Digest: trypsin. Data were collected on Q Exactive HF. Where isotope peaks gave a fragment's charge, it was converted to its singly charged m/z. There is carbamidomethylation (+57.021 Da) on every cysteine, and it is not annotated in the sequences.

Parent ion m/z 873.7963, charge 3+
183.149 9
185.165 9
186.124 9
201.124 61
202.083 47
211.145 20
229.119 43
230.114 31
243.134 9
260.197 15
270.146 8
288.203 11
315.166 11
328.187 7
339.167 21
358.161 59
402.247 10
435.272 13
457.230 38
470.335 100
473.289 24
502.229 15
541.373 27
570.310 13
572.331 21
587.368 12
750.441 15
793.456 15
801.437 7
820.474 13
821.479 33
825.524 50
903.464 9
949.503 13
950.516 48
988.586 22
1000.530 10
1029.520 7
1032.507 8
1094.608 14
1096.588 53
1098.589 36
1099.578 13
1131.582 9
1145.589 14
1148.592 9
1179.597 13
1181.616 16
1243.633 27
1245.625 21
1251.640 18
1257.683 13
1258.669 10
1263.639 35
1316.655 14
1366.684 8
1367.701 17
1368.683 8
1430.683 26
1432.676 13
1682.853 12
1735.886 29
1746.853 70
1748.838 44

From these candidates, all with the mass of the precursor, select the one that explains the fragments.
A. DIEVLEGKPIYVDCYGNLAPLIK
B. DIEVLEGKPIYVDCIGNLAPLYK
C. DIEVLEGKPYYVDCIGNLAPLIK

The answer is DIEVLEGKPIYVDCYGNLAPLIK, option A. b and y ion matches: 13 for A, 10 for B and 9 for C.

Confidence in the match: confident, 99%
Fragment matches: y4 (470.34); a2 (201.12); b3 (358.16); y8 (825.52); b2 (229.12); b4 (457.23); y11 (1263.64); y15 (1735.89); y5 (541.37); y9 (988.59); y11-H2O (1245.63); y2 (260.20); b10 (1094.61); b5 (570.31); b11 (1257.68); int(EGK) (315.17); y10-NH3 (1131.58)